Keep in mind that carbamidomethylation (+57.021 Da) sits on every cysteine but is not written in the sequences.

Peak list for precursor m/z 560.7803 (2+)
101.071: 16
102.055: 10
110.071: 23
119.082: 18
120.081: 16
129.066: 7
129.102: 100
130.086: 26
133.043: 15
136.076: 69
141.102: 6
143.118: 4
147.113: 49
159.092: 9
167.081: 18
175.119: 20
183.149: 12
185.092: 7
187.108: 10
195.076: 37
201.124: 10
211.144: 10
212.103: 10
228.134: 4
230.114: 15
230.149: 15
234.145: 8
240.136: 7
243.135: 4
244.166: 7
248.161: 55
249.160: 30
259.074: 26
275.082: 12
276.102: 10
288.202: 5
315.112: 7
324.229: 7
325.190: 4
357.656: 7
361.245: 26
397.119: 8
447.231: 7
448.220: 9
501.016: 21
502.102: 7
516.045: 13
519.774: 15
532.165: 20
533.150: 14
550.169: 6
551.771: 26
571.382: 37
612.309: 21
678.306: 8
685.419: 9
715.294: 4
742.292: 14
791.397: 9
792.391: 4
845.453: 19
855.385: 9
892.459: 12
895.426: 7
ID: QM(ox)CNPIITK
Probability correct: 99%
Calculated mass: 1119.5417 Da
Intensity explained: 49%
Protein match: Heat shock 70 kDa protein 1-like (HSPA1L, P34931)
Species: Homo sapiens
Neutral mass: 1119.546 Da
Annotated peaks: 147.113 = y1, 248.161 = y2, 361.245 = y3, 571.382 = y5, 685.419 = y6, 845.453 = y7, 276.102 = b2, 550.169 = b4, 129.102 = y1-H2O, 130.086 = y1-NH3, 230.149 = y2-H2O, 212.103 = b2-CH4SO, 259.074 = b2-NH3, 532.165 = b4-H2O, 533.150 = b4-NH3, 742.292 = b6-H2O, 855.385 = b7-H2O, 101.071 = a1, 551.771 = prec-H2O^2, 324.229 = PII internal, 325.190 = NPI internal, 133.043 = immonium C(cam)

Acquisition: The sample comes from Homo sapiens. The sample: material: ejaculated spermatozoa. Peptide fragmentation: HCD.